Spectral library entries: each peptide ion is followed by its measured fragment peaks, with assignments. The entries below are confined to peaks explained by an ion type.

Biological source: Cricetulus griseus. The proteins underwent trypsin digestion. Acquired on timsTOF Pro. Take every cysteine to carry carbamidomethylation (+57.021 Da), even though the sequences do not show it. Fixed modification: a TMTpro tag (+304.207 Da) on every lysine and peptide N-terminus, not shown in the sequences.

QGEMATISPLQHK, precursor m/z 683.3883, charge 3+
110.07=1.00 H immonium, 294.69=0.05 y2 2+, 305.22=0.06 whole tag
350.21=0.06 y3-NH3 2+, 433.27=0.11 b1, 451.32=0.25 y1
490.29=0.06 b2, 588.38=0.36 y2, 591.34=0.09 a3
619.34=0.60 b3, 698.42=0.04 y3-H2O, 699.41=0.10 y3-NH3
716.44=0.15 y3, 722.38=0.04 a4, 750.38=0.49 b4
803.40=0.03 b5-H2O, 821.41=0.38 b5, 829.52=0.09 y4
894.47=0.05 a6, 904.46=0.31 b6-H2O, 922.46=0.53 b6
926.57=0.30 y5, 1013.61=0.08 y6, 1035.55=0.03 b7
1104.57=0.04 b8-H2O, 1122.58=0.07 b8
Reliability: near certain

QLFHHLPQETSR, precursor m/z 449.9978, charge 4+
110.07=1.00 H immonium, 158.09=0.14 y1-NH3, 262.15=0.02 y2
305.22=0.02 whole tag, 346.17=0.01 y3-NH3, 363.20=0.04 y3
405.28=0.10 a1, 433.27=0.16 b1, 474.23=0.02 y4-H2O
492.24=0.03 y4, 518.36=0.03 a2, 546.36=0.14 b2
603.28=0.06 y5-NH3, 620.29=0.01 y5, 665.43=0.05 a3
676.40=0.02 b3-NH3, 693.43=0.17 b3, 717.35=0.03 y6
Reliability: near certain

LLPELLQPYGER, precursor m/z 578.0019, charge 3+
136.08=0.70 Y immonium, 287.14=0.04 y2-NH3, 344.16=0.04 y3-NH3
390.30=0.09 a1, 418.30=0.50 b1, 503.38=0.02 a2
507.22=0.07 y4-NH3, 524.25=0.17 y4, 531.38=1.00 b2
604.27=0.15 y5-NH3, 621.30=0.82 y5, 729.48=0.10 a4
731.35=0.09 y6-H2O, 732.33=0.20 y6-NH3, 749.36=0.44 y6
757.47=1.00 b4, 842.56=0.11 a5, 845.41=0.03 y7-NH3
862.44=0.15 y7, 870.56=0.15 b5
Reliability: near certain